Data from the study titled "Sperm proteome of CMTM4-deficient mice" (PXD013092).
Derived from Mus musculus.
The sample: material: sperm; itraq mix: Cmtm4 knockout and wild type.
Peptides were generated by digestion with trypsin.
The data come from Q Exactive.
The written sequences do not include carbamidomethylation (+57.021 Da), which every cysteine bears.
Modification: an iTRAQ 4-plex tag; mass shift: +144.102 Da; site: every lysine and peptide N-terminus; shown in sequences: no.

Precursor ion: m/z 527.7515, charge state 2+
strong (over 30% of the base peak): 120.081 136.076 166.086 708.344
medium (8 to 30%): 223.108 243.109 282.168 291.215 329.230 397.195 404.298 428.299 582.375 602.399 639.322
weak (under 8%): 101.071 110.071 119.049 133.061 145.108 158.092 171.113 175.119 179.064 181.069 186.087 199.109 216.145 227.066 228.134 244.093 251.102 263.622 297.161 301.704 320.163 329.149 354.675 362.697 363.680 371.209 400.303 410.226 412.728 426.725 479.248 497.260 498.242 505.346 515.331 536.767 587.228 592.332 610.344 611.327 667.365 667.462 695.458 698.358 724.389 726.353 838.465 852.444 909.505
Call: HDELSYF (prob. 90%)
Chemical formula: C46[13C]3H67N10[15N]O15
Monoisotopic mass: 1053.4889 Da
Backbone bonds with an ion: 5 of 6
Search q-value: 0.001
Source protein: Cystatin-B (Cstb, Q62426)
Taxon: Mus musculus
Observed mass: 1053.488 Da
Fragment matches: 166.086 [y1] | 329.149 [y2] | 282.168 [b1] | 397.195 [b2] | 639.322 [b4] | 320.163 [b4++] | 726.353 [b5] | 363.680 [b5++] | 708.344 [b5-H2O] | 354.675 [b5-H2O++] | 498.242 [a3] | 611.327 [a4] | 698.358 [a5] | 223.108 [SY-CO internal] | 251.102 [SY internal] | 110.071 [imm. H] | 120.081 [imm. F] | 136.076 [imm. Y] | 145.108 [tag ion]